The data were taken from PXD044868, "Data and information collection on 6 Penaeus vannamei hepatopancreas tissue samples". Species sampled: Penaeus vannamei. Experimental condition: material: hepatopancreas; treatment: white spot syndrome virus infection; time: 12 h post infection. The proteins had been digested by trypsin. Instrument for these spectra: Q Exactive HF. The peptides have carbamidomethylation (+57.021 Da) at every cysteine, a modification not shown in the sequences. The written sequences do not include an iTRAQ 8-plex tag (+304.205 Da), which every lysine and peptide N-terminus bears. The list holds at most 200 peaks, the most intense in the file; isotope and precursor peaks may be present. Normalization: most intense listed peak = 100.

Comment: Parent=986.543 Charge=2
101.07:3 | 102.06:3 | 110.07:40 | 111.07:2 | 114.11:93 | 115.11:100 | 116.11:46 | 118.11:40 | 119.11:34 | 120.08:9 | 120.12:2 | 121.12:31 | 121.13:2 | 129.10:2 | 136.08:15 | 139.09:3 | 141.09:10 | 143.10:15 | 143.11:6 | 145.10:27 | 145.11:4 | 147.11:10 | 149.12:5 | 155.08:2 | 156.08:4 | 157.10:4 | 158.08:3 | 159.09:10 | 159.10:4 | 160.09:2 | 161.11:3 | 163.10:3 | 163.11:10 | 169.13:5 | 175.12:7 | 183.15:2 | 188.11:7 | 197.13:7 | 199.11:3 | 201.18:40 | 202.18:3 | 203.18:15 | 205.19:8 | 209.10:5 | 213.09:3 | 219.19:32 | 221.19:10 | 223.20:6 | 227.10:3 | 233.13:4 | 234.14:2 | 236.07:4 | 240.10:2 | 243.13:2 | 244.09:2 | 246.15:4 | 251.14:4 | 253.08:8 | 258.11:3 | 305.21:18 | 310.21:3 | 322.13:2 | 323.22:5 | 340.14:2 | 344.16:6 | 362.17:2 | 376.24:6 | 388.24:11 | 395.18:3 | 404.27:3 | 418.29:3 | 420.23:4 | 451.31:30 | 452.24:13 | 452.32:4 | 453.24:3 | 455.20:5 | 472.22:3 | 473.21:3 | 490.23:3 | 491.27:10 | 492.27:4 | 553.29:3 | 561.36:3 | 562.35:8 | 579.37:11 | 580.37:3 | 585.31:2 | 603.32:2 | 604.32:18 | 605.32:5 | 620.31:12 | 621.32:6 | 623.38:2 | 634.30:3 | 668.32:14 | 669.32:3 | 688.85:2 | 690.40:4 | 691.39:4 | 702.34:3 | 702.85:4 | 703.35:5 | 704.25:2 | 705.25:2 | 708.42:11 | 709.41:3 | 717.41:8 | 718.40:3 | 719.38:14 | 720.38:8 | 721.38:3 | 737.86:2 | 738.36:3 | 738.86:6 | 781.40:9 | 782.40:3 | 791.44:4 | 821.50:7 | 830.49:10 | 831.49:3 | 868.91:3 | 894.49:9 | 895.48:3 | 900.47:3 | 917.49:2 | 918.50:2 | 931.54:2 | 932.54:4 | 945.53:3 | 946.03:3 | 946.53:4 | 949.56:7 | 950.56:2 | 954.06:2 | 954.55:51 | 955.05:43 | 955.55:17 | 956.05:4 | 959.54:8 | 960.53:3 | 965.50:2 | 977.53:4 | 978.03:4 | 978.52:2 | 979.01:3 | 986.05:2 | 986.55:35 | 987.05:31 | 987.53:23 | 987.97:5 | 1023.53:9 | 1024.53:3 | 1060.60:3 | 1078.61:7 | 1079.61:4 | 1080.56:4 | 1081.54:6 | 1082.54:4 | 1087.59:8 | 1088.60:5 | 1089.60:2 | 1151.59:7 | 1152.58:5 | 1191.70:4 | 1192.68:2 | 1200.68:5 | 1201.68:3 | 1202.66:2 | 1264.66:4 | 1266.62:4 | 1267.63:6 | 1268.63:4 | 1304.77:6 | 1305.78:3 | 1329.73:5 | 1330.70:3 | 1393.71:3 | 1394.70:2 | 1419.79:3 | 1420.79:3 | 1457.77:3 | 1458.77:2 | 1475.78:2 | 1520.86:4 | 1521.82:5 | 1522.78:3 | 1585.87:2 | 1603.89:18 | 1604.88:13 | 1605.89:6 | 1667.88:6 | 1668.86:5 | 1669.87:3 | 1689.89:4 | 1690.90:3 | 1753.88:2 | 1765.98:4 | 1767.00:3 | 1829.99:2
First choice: M[Oxidation]TDLLEQIEQK [99%]
Molecular formula: C71[13C]14H146N20[15N]2O28S
Calculated mass: 1971.0808 Da
Explained intensity: 52%
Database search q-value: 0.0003
Species: Penaeus vannamei
Identified fragments: Q immonium at 101.07; E immonium at 102.06; reporter at 114.11; reporter at 115.11; reporter at 116.11; reporter at 118.11; reporter at 119.11; reporter at 120.12; reporter at 121.12; y1 at 451.31; b1 at 452.24; y1 iso1 at 452.32; b1 iso1 at 453.24; b2 at 553.29; y2-NH3 at 562.35; y2 at 579.37; y2 iso1 at 580.37; b3-CH4SO at 604.32; b3-CH4SO iso1 at 605.32; b3 at 668.32; b3 iso1 at 669.32; y3-H2O at 690.40; y3-NH3 at 691.39; y3 at 708.42; b4-CH4SO at 717.41; b4 at 781.40; b4 iso1 at 782.40; y4 at 821.50; b5-CH4SO at 830.49; b5 at 894.49; b5 iso1 at 895.48; y5-H2O at 931.54; y5-NH3 at 932.54; y5 at 949.56; y5 iso1 at 950.56; parent-CH4SO^2 at 954.55; parent-CH4SO^2 iso1 at 955.05; parent-CH4SO^2 iso2 at 955.55; parent-CH4SO^2 iso3 at 956.05; b6-CH4SO at 959.54; parent-H2O^2 at 977.53; parent-H2O^2 iso1 at 978.03; parent^2 at 986.55; parent^2 iso1 at 987.05; b6 at 1023.53; b6 iso1 at 1024.53; y6-H2O at 1060.60; y6 at 1078.61; y6 iso1 at 1079.61; b7-CH4SO at 1087.59; b7-CH4SO iso1 at 1088.60; b7-CH4SO iso2 at 1089.60; b7 at 1151.59; y7 at 1191.70; b8-CH4SO at 1200.68; b8-CH4SO iso1 at 1201.68; b8 at 1264.66; y8 at 1304.77; y8 iso1 at 1305.78; b9 at 1393.71; b9 iso1 at 1394.70; y9 at 1419.79; y9 iso1 at 1420.79; b10-CH4SO at 1457.77; b10-CH4SO iso1 at 1458.77; y10 at 1520.86